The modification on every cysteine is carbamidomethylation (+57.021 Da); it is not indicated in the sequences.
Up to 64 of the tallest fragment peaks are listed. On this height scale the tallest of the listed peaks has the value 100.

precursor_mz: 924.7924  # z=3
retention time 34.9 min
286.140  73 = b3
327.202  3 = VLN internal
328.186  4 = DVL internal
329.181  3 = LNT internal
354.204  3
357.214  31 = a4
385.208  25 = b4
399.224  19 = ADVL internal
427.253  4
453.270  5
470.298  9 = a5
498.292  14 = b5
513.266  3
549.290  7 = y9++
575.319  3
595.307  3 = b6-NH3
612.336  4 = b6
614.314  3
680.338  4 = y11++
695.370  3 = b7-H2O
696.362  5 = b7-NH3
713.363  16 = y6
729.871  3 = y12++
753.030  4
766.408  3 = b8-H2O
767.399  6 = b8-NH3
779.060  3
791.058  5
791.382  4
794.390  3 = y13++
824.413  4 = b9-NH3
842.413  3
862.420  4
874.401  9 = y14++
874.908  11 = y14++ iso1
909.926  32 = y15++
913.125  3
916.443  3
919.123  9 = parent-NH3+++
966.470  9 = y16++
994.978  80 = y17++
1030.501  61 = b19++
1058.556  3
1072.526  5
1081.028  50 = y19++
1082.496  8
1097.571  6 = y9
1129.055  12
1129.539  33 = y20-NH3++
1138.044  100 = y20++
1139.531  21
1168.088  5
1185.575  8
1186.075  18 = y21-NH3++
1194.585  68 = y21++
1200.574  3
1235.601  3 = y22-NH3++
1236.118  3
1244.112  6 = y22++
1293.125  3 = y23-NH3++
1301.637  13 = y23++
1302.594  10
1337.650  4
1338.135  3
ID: VADVLNTAGLACEVFDRVEPNPTER [0.99]
Molecular formula: C118H190N34O41S
Explained intensity: 85%
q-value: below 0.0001
From protein: Alcohol dehydrogenase, iron-containing (MXAN_5629, Q1D0Q5)
Location: 60-84
Organism: Myxococcus xanthus
Observed mass: 2771.355 Da

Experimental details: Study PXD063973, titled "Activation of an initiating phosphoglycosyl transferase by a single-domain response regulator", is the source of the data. The specimen is from Myxococcus xanthus DK 1622. Digestion was done with trypsin. Instrument and fragmentation method: Orbitrap Exploris 480, HCD.